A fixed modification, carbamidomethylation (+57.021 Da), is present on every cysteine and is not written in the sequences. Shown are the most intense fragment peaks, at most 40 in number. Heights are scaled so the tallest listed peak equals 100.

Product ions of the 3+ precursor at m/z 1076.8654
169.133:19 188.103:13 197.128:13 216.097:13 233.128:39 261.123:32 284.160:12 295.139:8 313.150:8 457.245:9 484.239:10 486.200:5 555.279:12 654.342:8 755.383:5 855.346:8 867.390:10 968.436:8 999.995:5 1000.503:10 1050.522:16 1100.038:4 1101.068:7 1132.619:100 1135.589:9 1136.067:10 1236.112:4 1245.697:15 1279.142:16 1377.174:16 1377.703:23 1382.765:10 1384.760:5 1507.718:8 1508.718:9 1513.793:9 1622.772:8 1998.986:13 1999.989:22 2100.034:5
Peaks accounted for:
1132.62 y(10)
1245.70 y(11)
1382.77 y(12)
1513.79 y(13)
1998.99 y(17)
1000.00 y(17)(2+)
2100.03 y(18)
1050.52 y(18)(2+)
1279.14 y(23)(2+)
1377.17 y(25)(2+)
216.10 b(2)
313.15 b(3)
295.14 b(3)-H2O
188.10 a(2)
169.13 internal-PV-CO
197.13 internal-PV
233.13 internal-PY-CO
261.12 internal-PY
284.16 internal-PVS
457.25 internal-PYPV
484.24 internal-PVSAE
486.20 internal-PCEV
555.28 internal-PVSAEA
1000.50 y(17)(2+) 13C
1999.99 y(17) 13C
Best candidate: NTPYPVSAEAVTPCEVMHIPSPVFVSLMR
Certainty: probable, 90%
Other candidates: none
Monoisotopic mass: 3227.5817 Da | Precursor error: -2.3 ppm | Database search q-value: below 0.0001 | Source protein: Cyclic nucleotide-binding protein (SPOA0323, Q5LKQ8) | Location: 91-119 | Organism: Ruegeria pomeroyi | Observed mass: 3227.574 Da

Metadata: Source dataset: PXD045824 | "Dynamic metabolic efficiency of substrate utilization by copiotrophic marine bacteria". The study's record names Alteromonas macleodii and Ruegeria pomeroyi DSS-3. Sample details: strain: DSS-3; material: cells; medium: acetate. Enzyme: trypsin. Acquisition instrument: Orbitrap Fusion.